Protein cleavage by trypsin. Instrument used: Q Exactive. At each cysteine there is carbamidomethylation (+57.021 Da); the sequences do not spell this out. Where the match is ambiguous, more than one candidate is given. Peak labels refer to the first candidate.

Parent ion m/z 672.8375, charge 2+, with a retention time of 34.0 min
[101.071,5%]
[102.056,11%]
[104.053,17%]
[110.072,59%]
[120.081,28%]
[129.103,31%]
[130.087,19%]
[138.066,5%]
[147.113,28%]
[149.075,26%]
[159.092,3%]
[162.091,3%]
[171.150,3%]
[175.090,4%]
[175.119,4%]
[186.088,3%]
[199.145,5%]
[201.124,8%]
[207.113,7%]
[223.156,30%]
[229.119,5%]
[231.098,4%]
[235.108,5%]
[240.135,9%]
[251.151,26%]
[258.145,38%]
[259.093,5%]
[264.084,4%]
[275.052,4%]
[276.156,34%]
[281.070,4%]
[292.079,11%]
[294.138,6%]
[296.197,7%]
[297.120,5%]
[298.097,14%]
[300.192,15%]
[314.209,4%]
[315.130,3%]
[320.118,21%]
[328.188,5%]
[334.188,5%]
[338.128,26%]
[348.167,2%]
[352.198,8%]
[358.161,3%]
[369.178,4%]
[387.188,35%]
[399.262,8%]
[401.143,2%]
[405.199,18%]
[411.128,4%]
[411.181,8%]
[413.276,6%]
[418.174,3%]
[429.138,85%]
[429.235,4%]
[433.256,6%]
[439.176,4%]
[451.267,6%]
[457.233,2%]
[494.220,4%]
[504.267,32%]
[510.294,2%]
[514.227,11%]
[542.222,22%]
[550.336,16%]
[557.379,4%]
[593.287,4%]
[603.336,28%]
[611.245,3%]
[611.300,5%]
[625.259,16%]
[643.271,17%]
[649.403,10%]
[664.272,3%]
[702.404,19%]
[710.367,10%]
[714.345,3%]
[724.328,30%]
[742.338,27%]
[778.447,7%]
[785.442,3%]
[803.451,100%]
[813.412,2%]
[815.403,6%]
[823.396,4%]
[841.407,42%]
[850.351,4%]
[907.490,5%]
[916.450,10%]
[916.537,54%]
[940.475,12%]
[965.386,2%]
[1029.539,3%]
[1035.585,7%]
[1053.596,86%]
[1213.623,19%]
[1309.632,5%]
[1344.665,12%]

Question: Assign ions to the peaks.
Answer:
147.113  y1 +K
276.156  y2 +E
405.199  y3 +E
504.267  y4 +V
603.336  y5 +V
702.404  y6 +V
803.451  y7 +T
916.537  y8 +I
1053.596  y9 +H
1213.623  y10 +C
292.079  b2 +MC
429.138  b3 +H
542.222  b4 +I
643.271  b5 +T
742.338  b6 +V
841.407  b7 +V
940.475  b8 +V
129.103  y1-18
130.087  y1-17
258.145  y2-18
387.188  y3-18
785.442  y7-18
1035.585  y9-18
411.128  b3-18
625.259  b5-18
724.328  b6-18
823.396  b7-18
264.084  a2
401.143  a3
514.227  a4
714.345  a6
813.412  a7
1344.665  p
171.150  int. VV-28
199.145  int. VV
201.124  int. TV
223.156  int. HI-28
229.119  int. VE
231.098  int. EE-28
251.151  int. HI
259.093  int. EE
296.197  int. ITV-18
298.097  int. CH
300.192  int. TVV
314.209  int. ITV
328.188  int. VVE
334.188  int. HIT-18
352.198  int. HIT
358.161  int. VEE
399.262  int. TVVV
411.181  int. CHI
413.276  int. ITVV
451.267  int. HITV
457.233  int. VVEE
102.056  imm E
104.053  imm M
110.072  imm H

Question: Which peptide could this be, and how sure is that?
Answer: MCHITVVVEEK
Certainty: 99%